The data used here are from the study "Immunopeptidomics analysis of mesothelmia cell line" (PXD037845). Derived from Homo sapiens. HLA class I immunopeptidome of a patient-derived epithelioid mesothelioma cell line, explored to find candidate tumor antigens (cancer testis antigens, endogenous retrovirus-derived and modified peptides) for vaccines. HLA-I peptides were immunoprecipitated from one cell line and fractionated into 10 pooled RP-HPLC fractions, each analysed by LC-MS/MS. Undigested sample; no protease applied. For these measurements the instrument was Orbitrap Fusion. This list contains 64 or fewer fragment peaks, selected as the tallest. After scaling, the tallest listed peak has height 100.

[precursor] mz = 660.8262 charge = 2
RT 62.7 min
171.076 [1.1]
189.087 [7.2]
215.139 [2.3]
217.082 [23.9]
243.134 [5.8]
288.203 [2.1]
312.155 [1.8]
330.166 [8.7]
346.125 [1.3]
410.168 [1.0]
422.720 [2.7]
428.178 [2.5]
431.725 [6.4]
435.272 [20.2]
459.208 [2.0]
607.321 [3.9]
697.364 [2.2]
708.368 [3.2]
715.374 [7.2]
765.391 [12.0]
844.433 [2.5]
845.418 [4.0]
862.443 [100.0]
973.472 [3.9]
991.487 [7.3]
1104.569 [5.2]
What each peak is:
189.087 → a2
215.139 → int(EL-CO)
217.082 → b2
243.134 → int(EL)
312.155 → b3-H2O
330.166 → b3
422.720 → y8-H2O++
428.178 → int(PGTGD)
431.725 → y8++
435.272 → y3
459.208 → b4
607.321 → y5
708.368 → y6
765.391 → y7
844.433 → y8-H2O
845.418 → y8-NH3
862.443 → y8
973.472 → y9-H2O
991.487 → y9
1104.569 → y10
Peptide candidates:
1) SELEPGTGDLRF: high, 99%
PTMs: none | Elemental formula: C57H89N15O21 | Precursor mass error: +1.6 ppm | Matched intensity: 94% | Protein: Epiplakin (EPPK1, P58107) | Residues: 189-200 | Observed mass: 1319.638 Da